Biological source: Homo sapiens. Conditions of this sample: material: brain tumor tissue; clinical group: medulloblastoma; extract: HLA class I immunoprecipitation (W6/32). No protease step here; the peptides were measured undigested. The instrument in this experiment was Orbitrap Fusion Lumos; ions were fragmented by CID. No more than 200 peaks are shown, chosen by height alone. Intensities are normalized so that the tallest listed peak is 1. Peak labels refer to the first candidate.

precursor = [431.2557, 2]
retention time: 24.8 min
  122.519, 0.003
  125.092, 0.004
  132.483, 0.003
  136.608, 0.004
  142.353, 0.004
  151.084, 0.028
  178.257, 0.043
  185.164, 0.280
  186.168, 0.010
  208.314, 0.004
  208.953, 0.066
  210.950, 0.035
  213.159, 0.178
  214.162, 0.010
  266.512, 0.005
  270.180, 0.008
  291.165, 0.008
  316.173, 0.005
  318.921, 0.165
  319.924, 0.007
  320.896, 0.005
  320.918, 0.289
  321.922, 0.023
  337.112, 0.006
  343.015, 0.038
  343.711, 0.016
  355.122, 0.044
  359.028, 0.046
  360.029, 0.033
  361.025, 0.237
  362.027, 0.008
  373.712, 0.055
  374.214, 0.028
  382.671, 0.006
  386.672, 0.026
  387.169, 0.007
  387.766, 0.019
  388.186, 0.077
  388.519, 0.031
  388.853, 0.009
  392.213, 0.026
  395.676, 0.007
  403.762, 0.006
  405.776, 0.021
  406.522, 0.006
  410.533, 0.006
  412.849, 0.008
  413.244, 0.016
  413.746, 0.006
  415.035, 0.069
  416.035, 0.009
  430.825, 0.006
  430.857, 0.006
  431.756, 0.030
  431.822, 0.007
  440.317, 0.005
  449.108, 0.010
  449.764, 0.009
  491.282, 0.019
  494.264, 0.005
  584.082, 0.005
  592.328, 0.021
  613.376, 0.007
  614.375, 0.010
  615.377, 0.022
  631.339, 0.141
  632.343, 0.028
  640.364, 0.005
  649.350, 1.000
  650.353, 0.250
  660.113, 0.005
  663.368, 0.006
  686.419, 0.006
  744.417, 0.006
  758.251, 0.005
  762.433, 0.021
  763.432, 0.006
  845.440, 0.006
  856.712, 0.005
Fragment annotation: 185.164 = a2 | 186.168 = a2 isotope | 213.159 = b2 | 214.162 = b2 isotope | 270.180 = b3 | 291.165 = y3 | 316.173 = y7-H2O++ | 392.213 = y4 | 491.282 = y5 | 592.328 = y6 | 631.339 = y7-H2O | 632.343 = y7-H2O isotope | 640.364 = b7-H2O | 649.350 = y7 | 650.353 = y7 isotope | 744.417 = y8-H2O | 762.433 = y8 | 763.432 = y8 isotope
Best match: VIGTVTSGK
Reliability: 0.99
Competing matches: none close
Mods: none | Molecular formula: C37H68N10O13 | Mass error: +0.1 ppm | Backbone bonds with an ion: 6 of 8 | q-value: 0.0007 | Protein's organism: Homo sapiens | Neutral mass: 860.497 Da